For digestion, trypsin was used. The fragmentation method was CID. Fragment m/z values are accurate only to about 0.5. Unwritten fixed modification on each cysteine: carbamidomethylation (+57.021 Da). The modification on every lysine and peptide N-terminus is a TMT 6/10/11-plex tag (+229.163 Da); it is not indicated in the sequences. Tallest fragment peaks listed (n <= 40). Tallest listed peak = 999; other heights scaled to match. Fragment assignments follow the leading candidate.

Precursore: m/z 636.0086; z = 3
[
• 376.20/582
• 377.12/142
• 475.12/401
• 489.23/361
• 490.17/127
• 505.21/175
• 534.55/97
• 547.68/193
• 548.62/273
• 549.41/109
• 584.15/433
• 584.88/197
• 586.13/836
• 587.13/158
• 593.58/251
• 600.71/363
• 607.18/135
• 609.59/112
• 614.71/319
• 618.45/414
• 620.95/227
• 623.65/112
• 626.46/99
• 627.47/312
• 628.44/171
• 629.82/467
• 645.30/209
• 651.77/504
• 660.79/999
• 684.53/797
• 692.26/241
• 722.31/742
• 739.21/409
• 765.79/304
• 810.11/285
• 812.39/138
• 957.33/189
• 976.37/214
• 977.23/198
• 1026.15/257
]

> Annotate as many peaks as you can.
- y1 +K, 376.20
- y2 +E, 505.21
- y4 +SF, 739.21
- y5 +A, 810.11
- y6 +F, 957.33
- y7++ +H, 547.68
- y9++ +PE, 660.79
- b3 +LQD, 586.13
- b5 +PE, 812.39
- b6++ +H, 475.12
- b7++ +F, 548.62
- b8++ +A, 584.15
- b9++ +S, 627.47
- b11++ +FE, 765.79
- b10-H2O++, 692.26
- precursor-H2O+++, 629.82
- y1 13C, 377.12
- b3 13C, 587.13

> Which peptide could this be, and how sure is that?
LQDPEHFASFEK
Estimated confidence: 0.99
Also possible: none close

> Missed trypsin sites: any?
Count: 0.

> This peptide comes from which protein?
Ectopic P granules protein 5 homolog (Epg5, Q80TA9), residues 746 to 757.

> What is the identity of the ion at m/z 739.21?
The signal at m/z 739.21 corresponds to y4, namely the last 4 residues (SFEK), charge 1+.

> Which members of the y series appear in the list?
y1, y2, y4, y5, y6, y7 and y9.